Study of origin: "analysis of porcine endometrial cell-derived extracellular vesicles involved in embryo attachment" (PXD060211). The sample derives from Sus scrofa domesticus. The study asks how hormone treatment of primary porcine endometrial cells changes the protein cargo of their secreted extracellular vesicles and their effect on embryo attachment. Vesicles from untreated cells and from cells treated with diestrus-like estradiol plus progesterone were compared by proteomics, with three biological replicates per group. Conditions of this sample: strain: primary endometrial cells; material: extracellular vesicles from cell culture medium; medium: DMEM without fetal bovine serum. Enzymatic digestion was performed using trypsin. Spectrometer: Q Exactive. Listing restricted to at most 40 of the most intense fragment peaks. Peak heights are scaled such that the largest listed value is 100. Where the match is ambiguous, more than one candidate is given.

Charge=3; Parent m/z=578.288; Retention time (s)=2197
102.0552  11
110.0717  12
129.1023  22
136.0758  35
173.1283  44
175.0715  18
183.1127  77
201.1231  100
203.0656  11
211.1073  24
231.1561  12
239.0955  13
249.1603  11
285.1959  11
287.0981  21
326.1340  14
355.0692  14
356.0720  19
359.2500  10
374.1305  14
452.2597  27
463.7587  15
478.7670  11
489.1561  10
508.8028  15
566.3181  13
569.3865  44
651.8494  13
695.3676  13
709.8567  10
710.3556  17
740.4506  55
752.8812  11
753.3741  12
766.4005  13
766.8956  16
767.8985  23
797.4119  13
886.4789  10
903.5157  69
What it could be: not identified
Observed mass: 1731.842 Da